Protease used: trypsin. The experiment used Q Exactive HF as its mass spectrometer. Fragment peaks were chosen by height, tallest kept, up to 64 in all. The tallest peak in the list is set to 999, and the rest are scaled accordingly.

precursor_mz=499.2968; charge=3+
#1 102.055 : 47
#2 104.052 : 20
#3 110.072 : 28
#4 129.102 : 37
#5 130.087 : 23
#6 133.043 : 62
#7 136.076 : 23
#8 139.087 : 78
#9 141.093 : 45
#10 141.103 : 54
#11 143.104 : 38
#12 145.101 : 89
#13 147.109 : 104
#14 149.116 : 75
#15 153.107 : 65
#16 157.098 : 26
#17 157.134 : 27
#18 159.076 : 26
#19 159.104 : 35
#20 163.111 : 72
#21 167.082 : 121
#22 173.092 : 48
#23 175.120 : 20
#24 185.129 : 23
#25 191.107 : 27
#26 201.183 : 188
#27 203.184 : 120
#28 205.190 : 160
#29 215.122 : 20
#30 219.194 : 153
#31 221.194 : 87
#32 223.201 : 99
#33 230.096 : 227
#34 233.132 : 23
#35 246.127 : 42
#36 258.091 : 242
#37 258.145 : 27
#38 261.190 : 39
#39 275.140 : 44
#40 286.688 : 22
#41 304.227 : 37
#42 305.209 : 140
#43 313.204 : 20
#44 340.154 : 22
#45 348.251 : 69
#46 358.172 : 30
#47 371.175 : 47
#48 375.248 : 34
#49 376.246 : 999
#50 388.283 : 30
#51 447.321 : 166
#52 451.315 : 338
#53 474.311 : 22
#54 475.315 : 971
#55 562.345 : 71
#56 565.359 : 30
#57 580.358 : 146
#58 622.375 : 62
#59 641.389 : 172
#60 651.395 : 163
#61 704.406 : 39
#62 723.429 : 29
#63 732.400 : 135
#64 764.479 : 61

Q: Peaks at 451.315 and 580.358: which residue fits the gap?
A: Taking the difference yields 129.043, in agreement with glutamate (E), residue mass 129.043.

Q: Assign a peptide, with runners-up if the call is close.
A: [iTRAQ8plex]-AVPC[Carbamidomethyl]LAEK[iTRAQ8plex]
Probability correct: 99%

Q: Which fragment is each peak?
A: 102.055 = immonium E, 133.043 = immonium C(cam), 157.134 = int LA-CO, 185.129 = int LA, 230.096 = int PC[Carbamidomethyl]-CO, 258.091 = int PC[Carbamidomethyl], 305.209 = tag ion, 348.251 = a1, 371.175 = int PC[Carbamidomethyl]L, 376.246 = b1, 447.321 = a2, 451.315 = y1, 475.315 = b2, 562.345 = y2-H2O, 580.358 = y2, 651.395 = y3, 704.406 = a4, 732.400 = b4, 764.479 = y4

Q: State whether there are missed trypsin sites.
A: Zero.

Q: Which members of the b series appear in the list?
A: b1, b2 and b4.